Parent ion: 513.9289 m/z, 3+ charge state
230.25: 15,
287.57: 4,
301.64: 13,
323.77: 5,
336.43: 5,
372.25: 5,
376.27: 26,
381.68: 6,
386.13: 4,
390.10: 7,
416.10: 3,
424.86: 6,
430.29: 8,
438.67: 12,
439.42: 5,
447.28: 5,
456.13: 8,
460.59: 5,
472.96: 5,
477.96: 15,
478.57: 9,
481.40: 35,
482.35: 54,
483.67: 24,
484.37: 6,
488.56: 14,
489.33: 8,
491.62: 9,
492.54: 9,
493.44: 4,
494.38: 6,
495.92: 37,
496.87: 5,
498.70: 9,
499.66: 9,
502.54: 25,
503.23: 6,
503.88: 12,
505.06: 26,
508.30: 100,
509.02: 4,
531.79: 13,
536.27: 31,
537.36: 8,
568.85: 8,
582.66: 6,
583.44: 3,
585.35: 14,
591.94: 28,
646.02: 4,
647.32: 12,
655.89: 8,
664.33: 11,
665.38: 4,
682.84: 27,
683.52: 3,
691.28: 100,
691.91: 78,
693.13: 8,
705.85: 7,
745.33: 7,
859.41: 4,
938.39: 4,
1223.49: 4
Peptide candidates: {"[+229.1629]-RSEC[+57.0215]NQC[+57.0215]K[+229.1629]": "99%"}
Mods: a TMT 6/10/11-plex tag on the N-terminus, carbamidomethylation on C4, carbamidomethylation on C7 and a TMT 6/10/11-plex tag on K8; Molecular formula: C55[13C]8H108N18[15N]2O20S2; Cleavages seen: 6 of 7; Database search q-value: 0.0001; Measured neutral mass: 1538.765 Da
Fragment matches: y1 376.27, y2 536.27, y3 664.33, y5 938.39, b1 386.13, b3(2+) 301.64, b4(2+) 381.68, b5(2+) 438.67, b6(2+) 502.54, b7(2+) 582.66, y3-NH3 647.32, y7-H2O(2+) 568.85, b3-NH3 585.35, b4-NH3 745.33, b5-NH3 859.41, precursor-H2O(3+) 508.30, y2 iso1 537.36, y3 iso1 665.38

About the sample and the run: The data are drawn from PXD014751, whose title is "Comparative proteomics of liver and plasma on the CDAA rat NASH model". Sample: Rattus norvegicus. Sample details: strain: Han Wistar (RjHan:WI); time: 12 weeks on diet; diet: CDAA and CSAA animals mixed in one TMT plex. Cleavage enzyme: trypsin. Spectra were acquired by CID fragmentation; the instrument was Orbitrap Fusion Lumos. Fragment tolerance: 0.5 m/z.